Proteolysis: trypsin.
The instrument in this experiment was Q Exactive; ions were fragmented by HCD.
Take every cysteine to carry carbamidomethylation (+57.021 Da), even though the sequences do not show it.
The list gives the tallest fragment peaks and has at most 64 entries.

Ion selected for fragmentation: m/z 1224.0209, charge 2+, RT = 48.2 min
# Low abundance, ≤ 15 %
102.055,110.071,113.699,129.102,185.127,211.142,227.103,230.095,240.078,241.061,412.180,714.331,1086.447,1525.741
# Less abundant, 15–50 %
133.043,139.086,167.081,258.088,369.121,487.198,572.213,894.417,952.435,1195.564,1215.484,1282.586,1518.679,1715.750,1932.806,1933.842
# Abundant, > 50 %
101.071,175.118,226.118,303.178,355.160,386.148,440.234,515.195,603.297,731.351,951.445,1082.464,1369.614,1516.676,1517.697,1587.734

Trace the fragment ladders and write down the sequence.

The 2+ precursor at m/z 1224.0209 corresponds to a neutral mass of 2446.027 Da.

Stepping through the y ions from the C-terminus, beginning from water plus a proton (19.018):
y1 175.118: +156.100 = R
y2 303.178: +128.060 = Q
y3 440.234: +137.056 = H
y4 603.297: +163.063 = Y
y5 731.351: +128.054 = Q
y6 894.417: +163.066 = Y
y7 951.445: +57.028 = G
y9 1195.564: +244.119 = possibly F + P, or L/I + M
y10 1282.586: +87.022 = S
y11 1369.614: +87.028 = S
y12 1516.676: +147.062 = F
From: last y ion; to: whole peptide (MH+); difference: 930.36 = a gap of unknown composition

For the b series, read from the N-terminus and start from a proton (1.007):
b2 258.088: +257.081 = possibly C(+57.02) + P
b3 386.148: +128.060 = Q
b4 515.195: +129.047 = E
b5 572.213: +57.018 = G

The complement of y 1516.676 lies 359.15 from b 572.213: a gap of unknown composition

Partial sequence: (257.081 Da)QEG(359.15 Da)FSS(244.119 Da)GYQYHQR.

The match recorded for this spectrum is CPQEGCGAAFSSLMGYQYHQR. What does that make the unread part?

C(cam)P weighs 257.083, for the gap of 257.081.
C(cam)GAA weighs 359.126, for the gap of 359.15.
LM weighs 244.125, for the gap of 244.119.
Peptide mass: 2446.025 Da (calculated).

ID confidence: almost certain
Identified fragments:
immonium Q	101.071
immonium E	102.055
immonium H	110.071
a1	133.043
y1	175.118
internal-PQ	226.118
a2	230.095
b2-18	240.078
b2	258.088
y2	303.178
internal-PQE	355.160
b3-17	369.121
b3	386.148
internal-PQEG	412.180
y3	440.234
a4	487.198
b4	515.195
b5	572.213
y4	603.297
y5-17	714.331
y5	731.351
y6	894.417
y7	951.445
y8	1082.464
y9	1195.564
precursor-17^2+	1215.484
y10	1282.586
y11	1369.614
y12	1516.676
y13	1587.734